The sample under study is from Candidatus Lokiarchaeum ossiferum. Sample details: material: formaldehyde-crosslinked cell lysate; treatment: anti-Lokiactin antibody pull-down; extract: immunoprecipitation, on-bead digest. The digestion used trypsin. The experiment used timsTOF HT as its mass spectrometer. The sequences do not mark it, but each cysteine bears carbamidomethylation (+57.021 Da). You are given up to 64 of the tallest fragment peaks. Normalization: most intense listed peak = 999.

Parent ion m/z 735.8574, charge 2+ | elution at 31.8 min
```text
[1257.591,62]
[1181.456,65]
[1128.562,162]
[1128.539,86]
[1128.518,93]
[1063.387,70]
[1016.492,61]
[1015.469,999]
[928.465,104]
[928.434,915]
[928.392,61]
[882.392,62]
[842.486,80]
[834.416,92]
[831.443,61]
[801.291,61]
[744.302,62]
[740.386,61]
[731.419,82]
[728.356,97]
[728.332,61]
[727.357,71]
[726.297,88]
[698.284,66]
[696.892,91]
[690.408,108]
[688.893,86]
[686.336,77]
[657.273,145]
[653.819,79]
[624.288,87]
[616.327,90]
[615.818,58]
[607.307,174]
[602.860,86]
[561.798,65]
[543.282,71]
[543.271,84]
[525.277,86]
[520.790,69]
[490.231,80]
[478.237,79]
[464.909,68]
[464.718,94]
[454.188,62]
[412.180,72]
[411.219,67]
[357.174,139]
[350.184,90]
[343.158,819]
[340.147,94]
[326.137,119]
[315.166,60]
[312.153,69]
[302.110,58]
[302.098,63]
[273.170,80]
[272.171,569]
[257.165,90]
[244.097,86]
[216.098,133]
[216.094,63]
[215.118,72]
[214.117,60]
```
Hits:
1. VNEISPEIDSDPR	0.99
PTMs: none
Calculated monoisotopic mass: 1469.6998 Da
Precursor mass error: +0.3 ppm
Matched intensity: 54%
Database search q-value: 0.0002
Protein match: Aspartate carbamoyltransferase (pyrB, A0ABY6HQW9)
Protein positions: 282-294
Taxon: Candidatus Lokiarchaeum
Peak labels: 214.117 = b2 | 272.171 = y2 | 315.166 = a3 | 326.137 = b3-NH3 | 343.158 = b3 | 357.174 = internal NEI | 464.718 = y8++ | 525.277 = b5-H2O | 543.282 = b5 | 657.273 = internal PEIDSD | 686.336 = y12++ | 727.357 = prec-NH3++ | 928.434 = y8 | 1015.469 = y9 | 1128.562 = y10 | 1257.591 = y11